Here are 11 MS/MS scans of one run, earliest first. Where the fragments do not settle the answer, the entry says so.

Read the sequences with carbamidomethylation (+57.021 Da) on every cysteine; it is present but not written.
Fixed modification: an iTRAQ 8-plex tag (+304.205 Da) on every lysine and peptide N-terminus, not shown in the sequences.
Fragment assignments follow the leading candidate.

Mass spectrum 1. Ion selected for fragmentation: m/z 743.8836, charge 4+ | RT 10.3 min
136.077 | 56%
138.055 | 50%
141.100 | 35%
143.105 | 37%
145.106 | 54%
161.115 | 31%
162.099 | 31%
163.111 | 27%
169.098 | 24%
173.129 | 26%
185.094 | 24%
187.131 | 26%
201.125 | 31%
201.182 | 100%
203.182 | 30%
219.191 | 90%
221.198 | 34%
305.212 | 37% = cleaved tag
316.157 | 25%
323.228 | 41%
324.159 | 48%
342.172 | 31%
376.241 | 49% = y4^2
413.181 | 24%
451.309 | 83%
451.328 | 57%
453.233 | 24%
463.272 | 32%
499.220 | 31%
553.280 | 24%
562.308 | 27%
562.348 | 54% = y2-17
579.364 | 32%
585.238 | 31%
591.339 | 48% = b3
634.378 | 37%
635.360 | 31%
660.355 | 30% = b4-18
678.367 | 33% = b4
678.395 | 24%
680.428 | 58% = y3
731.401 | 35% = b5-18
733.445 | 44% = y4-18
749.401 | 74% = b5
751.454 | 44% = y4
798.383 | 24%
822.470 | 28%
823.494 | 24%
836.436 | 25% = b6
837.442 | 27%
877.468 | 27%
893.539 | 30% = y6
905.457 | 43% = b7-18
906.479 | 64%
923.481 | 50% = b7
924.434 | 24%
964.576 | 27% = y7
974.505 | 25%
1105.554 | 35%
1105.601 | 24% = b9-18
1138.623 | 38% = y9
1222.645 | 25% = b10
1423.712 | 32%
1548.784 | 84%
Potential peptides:
1) ASQSASSVTVDSPPESSSAAAATQK	0.90
Chemical formula: C109[13C]14H206N34[15N]2O48
Error: -4.8 ppm
Precursor neutral mass: 2971.505 Da

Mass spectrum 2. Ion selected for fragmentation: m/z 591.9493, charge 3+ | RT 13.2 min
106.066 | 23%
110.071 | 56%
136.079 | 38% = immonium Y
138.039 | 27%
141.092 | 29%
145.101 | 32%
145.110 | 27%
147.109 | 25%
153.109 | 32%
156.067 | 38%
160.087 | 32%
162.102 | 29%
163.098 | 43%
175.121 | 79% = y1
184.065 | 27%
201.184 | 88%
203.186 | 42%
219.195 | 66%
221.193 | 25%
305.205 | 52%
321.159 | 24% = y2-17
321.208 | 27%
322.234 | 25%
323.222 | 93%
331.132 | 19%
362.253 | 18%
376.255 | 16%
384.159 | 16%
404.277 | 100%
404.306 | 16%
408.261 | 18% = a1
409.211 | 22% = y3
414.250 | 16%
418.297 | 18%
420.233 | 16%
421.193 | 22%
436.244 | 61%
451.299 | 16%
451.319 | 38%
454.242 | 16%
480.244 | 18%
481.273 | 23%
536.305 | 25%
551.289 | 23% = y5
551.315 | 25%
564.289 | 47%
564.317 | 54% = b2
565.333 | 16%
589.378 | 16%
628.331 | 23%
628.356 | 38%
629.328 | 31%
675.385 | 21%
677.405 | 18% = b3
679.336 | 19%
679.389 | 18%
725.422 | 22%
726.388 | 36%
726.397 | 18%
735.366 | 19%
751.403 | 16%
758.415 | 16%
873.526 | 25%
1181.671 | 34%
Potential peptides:
1) MQISESDQAAAYR	0.90
Chemical formula: C67[13C]7H120N21[15N]O26S
Error: -23.0 ppm
Precursor neutral mass: 1772.826 Da

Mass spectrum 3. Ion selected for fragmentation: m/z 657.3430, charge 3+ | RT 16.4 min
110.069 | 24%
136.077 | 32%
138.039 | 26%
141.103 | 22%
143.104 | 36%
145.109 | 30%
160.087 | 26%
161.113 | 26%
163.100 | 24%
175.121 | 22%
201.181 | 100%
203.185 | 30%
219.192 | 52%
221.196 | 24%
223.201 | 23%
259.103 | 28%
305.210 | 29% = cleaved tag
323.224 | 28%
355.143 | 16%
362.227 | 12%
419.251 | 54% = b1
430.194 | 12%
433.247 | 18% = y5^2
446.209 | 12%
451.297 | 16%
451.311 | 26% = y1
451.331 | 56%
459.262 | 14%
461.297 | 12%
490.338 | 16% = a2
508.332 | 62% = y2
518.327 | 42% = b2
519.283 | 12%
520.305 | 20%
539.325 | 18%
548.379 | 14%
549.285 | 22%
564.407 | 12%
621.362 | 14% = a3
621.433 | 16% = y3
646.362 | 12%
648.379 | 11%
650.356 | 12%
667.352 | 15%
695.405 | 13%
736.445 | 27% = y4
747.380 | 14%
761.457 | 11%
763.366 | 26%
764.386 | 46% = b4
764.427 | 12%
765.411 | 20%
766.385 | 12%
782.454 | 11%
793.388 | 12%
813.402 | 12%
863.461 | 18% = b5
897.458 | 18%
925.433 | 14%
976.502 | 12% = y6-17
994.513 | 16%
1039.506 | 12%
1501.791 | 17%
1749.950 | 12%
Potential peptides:
1) NVMDVNQEDIGK	0.99
Chemical formula: C69[13C]14H140N22[15N]2O28S
Error: -16.6 ppm
Precursor neutral mass: 1969.007 Da

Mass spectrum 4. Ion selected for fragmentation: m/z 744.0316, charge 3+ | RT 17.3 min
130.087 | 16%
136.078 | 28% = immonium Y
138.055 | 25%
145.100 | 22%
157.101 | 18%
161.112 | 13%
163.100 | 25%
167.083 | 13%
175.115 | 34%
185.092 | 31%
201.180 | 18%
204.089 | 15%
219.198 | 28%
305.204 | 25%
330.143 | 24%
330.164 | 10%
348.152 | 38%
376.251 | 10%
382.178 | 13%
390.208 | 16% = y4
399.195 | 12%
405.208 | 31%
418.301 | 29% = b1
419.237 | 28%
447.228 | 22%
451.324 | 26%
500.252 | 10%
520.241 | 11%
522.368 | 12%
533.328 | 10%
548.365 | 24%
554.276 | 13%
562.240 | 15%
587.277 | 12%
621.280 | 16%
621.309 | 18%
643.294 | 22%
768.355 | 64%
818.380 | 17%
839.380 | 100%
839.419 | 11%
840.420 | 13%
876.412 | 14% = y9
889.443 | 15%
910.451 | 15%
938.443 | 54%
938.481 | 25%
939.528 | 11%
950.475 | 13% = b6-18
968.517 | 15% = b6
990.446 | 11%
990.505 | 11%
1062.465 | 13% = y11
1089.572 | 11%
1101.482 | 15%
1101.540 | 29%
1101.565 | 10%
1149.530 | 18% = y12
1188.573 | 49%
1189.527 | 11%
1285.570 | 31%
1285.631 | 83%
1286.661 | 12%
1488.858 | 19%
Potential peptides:
1) IYGQDSISGESNLGDGASR	0.90
Chemical formula: C85[13C]7H148N27[15N]O36
Error: -3.9 ppm
Precursor neutral mass: 2229.073 Da

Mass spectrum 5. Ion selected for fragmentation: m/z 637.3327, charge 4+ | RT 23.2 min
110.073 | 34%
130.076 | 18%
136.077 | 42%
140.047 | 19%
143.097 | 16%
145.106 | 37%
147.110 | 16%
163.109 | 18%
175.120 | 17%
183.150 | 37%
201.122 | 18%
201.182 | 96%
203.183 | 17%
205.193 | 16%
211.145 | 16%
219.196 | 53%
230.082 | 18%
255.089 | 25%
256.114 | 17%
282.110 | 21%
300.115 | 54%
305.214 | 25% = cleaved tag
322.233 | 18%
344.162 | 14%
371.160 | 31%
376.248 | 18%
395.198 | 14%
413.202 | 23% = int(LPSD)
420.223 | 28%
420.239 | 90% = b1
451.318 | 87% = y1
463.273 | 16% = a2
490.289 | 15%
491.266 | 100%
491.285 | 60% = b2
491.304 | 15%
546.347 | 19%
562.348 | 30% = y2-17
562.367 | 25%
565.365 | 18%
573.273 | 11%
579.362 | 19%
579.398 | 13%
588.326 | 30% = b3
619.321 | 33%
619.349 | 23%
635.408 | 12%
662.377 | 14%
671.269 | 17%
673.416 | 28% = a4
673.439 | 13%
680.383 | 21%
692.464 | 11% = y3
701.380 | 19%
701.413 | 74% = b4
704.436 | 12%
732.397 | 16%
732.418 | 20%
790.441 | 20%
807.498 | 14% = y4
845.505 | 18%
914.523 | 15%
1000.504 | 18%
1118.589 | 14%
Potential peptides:
1) DAPLPSDAANDAPLSDIQK	0.90
Chemical formula: C96[13C]14H180N28[15N]2O38
Error: -18.4 ppm
Precursor neutral mass: 2545.302 Da

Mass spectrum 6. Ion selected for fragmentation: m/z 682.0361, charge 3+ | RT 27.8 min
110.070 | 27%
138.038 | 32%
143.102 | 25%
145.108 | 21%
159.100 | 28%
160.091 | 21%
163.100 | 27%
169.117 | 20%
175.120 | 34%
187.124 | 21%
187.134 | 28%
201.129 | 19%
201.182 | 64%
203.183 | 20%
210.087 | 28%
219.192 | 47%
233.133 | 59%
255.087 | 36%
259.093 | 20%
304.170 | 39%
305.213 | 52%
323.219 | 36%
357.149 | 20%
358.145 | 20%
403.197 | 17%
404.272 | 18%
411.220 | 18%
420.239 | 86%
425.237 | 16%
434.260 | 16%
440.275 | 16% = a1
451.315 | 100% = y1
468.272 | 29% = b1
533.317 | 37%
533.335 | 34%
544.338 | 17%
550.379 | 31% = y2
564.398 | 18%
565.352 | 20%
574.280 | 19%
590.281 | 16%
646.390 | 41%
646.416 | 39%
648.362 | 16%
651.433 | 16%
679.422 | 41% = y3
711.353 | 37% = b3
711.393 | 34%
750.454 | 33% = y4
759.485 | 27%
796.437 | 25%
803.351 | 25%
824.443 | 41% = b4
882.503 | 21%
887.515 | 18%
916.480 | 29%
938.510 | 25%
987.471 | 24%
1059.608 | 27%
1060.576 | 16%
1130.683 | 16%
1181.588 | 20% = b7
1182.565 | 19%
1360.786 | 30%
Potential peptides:
1) YNELNQDLAEVK	0.99
Chemical formula: C76[13C]14H146N22[15N]2O29
Error: -11.4 ppm
Precursor neutral mass: 2043.086 Da

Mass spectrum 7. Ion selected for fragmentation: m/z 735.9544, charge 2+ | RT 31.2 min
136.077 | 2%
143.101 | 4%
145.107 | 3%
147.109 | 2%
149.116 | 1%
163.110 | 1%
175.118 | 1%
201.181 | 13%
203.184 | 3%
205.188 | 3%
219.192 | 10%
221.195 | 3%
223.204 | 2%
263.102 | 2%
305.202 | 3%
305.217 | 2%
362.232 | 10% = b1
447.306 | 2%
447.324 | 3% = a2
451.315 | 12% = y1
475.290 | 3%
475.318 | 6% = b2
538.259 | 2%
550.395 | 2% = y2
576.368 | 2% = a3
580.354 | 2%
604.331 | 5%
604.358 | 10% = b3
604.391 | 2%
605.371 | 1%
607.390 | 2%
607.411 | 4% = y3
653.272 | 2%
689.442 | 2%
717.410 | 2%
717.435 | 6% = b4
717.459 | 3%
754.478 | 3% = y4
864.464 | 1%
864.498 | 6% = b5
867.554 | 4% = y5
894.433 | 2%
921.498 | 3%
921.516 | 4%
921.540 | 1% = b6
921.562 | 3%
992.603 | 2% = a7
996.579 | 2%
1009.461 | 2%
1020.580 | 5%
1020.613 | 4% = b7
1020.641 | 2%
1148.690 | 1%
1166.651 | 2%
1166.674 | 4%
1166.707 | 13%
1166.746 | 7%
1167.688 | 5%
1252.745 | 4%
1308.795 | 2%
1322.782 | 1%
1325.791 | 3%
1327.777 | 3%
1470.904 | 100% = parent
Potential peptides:
1) GLELFGVK	0.99
Chemical formula: C55[13C]14H115N15[15N]2O17
Error: -8.5 ppm
Precursor neutral mass: 1469.894 Da

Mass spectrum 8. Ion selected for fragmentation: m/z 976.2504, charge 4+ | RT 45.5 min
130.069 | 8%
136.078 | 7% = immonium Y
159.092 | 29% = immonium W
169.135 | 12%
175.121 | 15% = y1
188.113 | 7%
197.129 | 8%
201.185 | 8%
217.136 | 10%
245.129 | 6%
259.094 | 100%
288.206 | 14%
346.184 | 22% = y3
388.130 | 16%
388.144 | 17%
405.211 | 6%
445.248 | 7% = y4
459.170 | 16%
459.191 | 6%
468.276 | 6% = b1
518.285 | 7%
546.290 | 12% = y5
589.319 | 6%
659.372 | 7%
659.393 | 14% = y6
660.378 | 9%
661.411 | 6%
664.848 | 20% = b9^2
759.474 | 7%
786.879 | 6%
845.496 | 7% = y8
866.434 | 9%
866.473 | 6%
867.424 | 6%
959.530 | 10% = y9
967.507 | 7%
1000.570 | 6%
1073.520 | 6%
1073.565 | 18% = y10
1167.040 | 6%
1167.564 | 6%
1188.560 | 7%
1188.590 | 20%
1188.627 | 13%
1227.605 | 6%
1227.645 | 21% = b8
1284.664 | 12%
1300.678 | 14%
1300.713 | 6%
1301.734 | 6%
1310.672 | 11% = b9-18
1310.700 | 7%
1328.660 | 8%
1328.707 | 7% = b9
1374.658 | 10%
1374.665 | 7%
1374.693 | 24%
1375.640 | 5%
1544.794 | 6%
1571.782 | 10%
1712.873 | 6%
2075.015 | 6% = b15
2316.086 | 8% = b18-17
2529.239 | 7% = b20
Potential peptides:
1) YRPSSAFNTPFWTTNSGNPVWNNNSVLTVGNR	0.90
Chemical formula: C167[13C]7H257N50[15N]O52
Error: +12.4 ppm
Precursor neutral mass: 3900.972 Da

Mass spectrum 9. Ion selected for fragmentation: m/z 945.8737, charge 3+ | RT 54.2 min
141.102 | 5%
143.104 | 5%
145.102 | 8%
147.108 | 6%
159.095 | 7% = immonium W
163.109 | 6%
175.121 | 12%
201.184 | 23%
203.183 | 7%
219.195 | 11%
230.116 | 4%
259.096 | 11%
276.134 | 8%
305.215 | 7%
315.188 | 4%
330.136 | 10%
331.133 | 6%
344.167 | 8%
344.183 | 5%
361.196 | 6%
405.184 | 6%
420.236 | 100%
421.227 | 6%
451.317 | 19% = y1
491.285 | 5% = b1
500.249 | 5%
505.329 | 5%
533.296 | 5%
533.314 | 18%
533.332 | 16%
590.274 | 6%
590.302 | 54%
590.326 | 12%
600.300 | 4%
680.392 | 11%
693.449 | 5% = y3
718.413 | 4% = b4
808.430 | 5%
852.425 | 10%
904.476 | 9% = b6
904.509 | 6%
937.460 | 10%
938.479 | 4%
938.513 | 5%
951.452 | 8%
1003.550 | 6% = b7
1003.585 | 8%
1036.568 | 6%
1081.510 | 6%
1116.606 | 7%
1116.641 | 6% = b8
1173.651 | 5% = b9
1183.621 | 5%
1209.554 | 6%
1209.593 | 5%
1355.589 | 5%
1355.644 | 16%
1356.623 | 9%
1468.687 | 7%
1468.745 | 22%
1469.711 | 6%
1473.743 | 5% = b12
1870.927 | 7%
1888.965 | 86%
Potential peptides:
1) WGGLGEVLGGNELIDSQLEIK	0.45
2) WGGLGEVLGGNELIDSQIEIK	0.45
These differ only by I and L, which have the same mass.
Precursor neutral mass: 2834.599 Da

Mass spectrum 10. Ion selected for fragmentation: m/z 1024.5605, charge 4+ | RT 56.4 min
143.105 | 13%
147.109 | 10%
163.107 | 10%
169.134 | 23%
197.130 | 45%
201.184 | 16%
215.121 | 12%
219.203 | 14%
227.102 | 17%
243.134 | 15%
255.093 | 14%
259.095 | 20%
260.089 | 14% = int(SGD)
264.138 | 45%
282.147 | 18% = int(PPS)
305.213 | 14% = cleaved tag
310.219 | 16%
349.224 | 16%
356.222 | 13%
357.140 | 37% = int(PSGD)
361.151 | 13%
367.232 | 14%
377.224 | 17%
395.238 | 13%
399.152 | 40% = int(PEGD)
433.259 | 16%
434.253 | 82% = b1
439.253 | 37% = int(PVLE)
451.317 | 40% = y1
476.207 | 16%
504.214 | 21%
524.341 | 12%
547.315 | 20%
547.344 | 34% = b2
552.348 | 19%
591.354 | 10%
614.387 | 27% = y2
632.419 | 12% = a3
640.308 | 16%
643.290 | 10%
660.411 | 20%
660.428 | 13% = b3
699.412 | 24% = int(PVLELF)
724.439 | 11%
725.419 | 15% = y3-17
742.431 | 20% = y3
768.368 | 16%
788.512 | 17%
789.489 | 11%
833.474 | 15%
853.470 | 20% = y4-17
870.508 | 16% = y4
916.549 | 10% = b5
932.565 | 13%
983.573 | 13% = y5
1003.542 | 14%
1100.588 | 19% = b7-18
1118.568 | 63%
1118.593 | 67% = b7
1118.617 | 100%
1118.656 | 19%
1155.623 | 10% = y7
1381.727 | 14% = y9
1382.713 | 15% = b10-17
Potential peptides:
1) EILQQSDPPSIPVLELFPSGDFPEGDIQQYK	0.90
Chemical formula: C173[13C]14H288N42[15N]2O58
Error: +19.0 ppm
Precursor neutral mass: 4094.213 Da

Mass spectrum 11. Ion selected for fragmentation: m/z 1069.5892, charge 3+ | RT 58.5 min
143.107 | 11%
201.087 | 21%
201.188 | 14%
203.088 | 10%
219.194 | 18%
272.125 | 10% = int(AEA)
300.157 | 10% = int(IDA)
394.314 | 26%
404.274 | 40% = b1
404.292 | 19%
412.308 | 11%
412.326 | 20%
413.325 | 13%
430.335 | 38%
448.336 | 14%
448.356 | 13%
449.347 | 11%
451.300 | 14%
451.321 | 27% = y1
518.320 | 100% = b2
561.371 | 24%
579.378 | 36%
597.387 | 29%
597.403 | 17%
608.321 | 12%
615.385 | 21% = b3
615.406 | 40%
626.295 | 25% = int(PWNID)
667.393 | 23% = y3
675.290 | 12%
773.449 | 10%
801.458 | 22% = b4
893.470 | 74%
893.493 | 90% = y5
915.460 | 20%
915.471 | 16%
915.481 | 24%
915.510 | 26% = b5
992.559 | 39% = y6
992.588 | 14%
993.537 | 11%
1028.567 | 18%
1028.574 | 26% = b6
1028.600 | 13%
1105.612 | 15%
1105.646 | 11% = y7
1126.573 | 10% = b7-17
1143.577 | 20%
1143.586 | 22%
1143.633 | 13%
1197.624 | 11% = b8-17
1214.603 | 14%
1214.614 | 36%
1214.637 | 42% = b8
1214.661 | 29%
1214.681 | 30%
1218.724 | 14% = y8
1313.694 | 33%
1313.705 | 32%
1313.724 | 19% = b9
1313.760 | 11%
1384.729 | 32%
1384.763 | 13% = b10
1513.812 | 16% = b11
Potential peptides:
1) VNPWNIDAVAEAMDSALIVPESEK	0.99
Chemical formula: C128[13C]14H228N34[15N]2O45S
Error: +20.8 ppm
Precursor neutral mass: 3205.746 Da

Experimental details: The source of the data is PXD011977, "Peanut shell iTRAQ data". The sample was obtained from Arachis hypogaea. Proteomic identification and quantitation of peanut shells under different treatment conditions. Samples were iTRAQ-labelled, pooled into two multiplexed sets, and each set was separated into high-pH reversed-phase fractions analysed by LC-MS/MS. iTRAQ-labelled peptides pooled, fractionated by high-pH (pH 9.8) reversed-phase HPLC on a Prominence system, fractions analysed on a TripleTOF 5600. The sample: run type: fraction series; material: shell; extract: high-pH reversed-phase peptide fraction; itraq channels: mixed treatment conditions. The protein sample was treated with trypsin for digestion. What were the spectra measured on? TripleTOF 5600.